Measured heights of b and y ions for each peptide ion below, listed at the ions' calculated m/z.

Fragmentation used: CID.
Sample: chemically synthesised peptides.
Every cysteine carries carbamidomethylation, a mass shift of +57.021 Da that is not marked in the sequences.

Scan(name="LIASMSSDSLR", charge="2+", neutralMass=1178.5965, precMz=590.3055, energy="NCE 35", Mz=[227.175,288.203,298.213,375.235,385.245,398.187,477.221,490.262,516.285,533.763,577.294,603.317,664.326,690.349,795.367,805.376,882.399,892.408,953.436,1005.492], h=[23,2,8,5,7,1,8,7,12,4,16,2,53,2,20,3,35,1,100,1], ion=["b2","y2","b3","y3","b4","y7²⁺","y9²⁺","y4","b5","y10²⁺","y5","b6","y6","b7","y7","b8","y8","b9","y9","b10"])

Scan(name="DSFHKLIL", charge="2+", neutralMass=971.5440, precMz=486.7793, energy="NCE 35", Mz=[203.066,245.186,312.216,350.135,364.690,385.750,421.232,429.266,615.289,623.424,728.373,770.492,841.457,857.524], h=[2,8,4,3,5,21,100,27,6,14,22,4,14,2], ion=["b2","y2","y5²⁺","b3","b6²⁺","y6²⁺","b7²⁺","y7²⁺","b5","y5","b6","y6","b7","y7"])

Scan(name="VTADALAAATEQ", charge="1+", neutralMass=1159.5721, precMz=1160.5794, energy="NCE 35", Mz=[519.241,571.309,590.278,642.346,703.362,713.383,774.399,784.420,885.468,889.426,960.463,1014.510], h=[6,2,12,20,6,48,8,72,34,2,10,100], ion=["y5","b6","y6","b7","y7","b8","y8","b9","b10","y9","y10","b11"])

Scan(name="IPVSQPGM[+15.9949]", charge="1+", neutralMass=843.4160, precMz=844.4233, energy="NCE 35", Mz=[310.213,320.127,397.245,448.186,525.303,535.218,622.356,634.286,679.377,731.339], h=[5,36,3,4,100,8,3,2,14,11], ion=["b3","y3","b4","y4","b5","y5","b6","y6","b7","y7"])